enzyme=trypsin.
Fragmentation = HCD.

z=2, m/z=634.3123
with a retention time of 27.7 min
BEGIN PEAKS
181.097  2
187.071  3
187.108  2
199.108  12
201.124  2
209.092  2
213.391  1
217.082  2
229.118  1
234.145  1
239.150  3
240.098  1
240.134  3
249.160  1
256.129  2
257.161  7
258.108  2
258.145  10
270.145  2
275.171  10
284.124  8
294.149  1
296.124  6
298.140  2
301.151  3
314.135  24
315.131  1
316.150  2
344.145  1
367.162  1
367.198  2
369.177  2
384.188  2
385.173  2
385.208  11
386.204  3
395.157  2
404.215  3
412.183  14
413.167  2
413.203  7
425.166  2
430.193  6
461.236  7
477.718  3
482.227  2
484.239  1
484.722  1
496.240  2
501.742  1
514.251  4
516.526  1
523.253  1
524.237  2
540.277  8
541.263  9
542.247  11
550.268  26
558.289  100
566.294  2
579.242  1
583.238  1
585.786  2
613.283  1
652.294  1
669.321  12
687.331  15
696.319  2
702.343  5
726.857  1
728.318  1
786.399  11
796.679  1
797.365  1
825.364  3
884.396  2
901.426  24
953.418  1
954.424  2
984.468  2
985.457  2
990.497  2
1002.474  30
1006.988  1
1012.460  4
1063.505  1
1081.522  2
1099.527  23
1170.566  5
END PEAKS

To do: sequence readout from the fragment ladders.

Precursor m/z = 634.3123, charge = 2+, neutral mass = 1266.610 Da.

The y ladder begins at 19.018 (water plus a proton) and is read from the C-terminus:
y2 275.171: +256.153 = perhaps K + Q (order unknown)
y3 404.215: +129.044 = E
y4 461.236: +57.021 = G
y5 558.289: +97.053 = P
y6 687.331: +129.042 = E
y7 786.399: +99.068 = V
y8 901.426: +115.027 = D
y9 1002.474: +101.048 = T
y10 1099.527: +97.053 = P
y11 1170.566: +71.039 = A
Step from the final y ion to the whole peptide (MH+): 97.05 = P

Stepping through the b ions from the N-terminus, beginning from a proton (1.007):
b 367.198: +366.191 = residues left unassigned
b 482.227: +115.029 = D

Reading, N- to C-terminus: PAPTDVEPGE(256.153 Da) (unresolved stretches are given as masses).

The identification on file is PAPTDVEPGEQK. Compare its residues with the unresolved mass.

QK accounts for the 256.153 gap (calc. 256.154).
The peptide's calculated mass is 1266.609 Da.

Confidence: 99%
Interpreted peaks: 275.171 y2+ +QK; 404.215 y3+ +E; 461.236 y4+ +G; 558.289 y5+ +P; 687.331 y6+ +E; 786.399 y7+ +V; 901.426 y8+ +D; 1002.474 y9+ +T; 501.742 y9++; 1099.527 y10+ +P; 550.268 y10++; 1170.566 y11+ +A; 585.786 y11++; 367.198 b4+; 482.227 b5+ +D; 257.161 y2-H2O+; 258.145 y2-NH3+; 386.204 y3-H2O+; 540.277 y5-H2O+; 541.263 y5-NH3+; 669.321 y6-H2O+; 884.396 y8-NH3+; 984.468 y9-H2O+; 985.457 y9-NH3+; 1081.522 y10-H2O+; 181.097 internal-PT-H2O; 187.071 internal-GE; 199.108 internal-PT; 201.124 internal-VE-CO; 217.082 internal-TD; 229.118 internal-VE; 240.098 internal-EQ-H2O; 258.108 internal-EQ; 270.145 internal-APT; 284.124 internal-EPG; 296.124 internal-PTD-H2O; 298.140 internal-TDV-H2O; 314.135 internal-PTD; 315.131 internal-GEQ; 316.150 internal-TDV; 344.145 internal-DVE; 385.173 internal-APTD; 412.183 internal-PGEQ; 413.167 internal-EPGE; 413.203 internal-PTDV; 542.247 internal-PTDVE